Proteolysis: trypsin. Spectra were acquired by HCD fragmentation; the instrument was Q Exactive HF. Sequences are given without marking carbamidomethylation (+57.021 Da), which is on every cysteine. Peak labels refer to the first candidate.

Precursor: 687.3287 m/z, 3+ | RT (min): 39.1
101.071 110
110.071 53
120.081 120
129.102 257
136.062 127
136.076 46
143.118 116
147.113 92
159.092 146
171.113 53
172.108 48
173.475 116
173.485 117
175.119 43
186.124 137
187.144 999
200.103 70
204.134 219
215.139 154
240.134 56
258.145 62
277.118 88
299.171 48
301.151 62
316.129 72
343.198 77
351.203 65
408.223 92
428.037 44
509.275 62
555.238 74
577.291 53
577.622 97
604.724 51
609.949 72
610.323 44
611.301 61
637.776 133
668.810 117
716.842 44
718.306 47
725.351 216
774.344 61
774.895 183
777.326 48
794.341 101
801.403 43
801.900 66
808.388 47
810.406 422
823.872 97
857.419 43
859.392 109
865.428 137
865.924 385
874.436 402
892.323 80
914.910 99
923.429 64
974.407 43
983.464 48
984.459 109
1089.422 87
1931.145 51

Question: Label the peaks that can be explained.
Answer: 147.113: y1+, 204.134: y2+, 351.203: y3+, 408.223: y4+, 509.275: y5+, 610.323: y6+, 777.326: y7+, 774.344: y13++, 823.872: y14++, 859.392: y15++, 923.429: y16++, 215.139: b2+, 343.198: b3+, 129.102: y1-H2O+, 186.124: y2-H2O+, 808.388: y8-H3PO4+, 611.301: y11-H3PO4++, 668.810: y12-H3PO4++, 725.351: y13-H3PO4++, 774.895: y14-H3PO4++, 810.406: y15-H3PO4++, 874.436: y16-H3PO4++, 914.910: y16-NH3++, 187.144: a2+, 143.118: internal AV-CO, 171.113: internal AV, 172.108: internal QA-CO, 200.103: internal QA, 299.171: internal QAV, 101.071: imm. Q, 120.081: imm. F

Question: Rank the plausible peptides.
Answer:
1) TIQAVLDREQES[Phospho]TTGFGK [probable, 95%]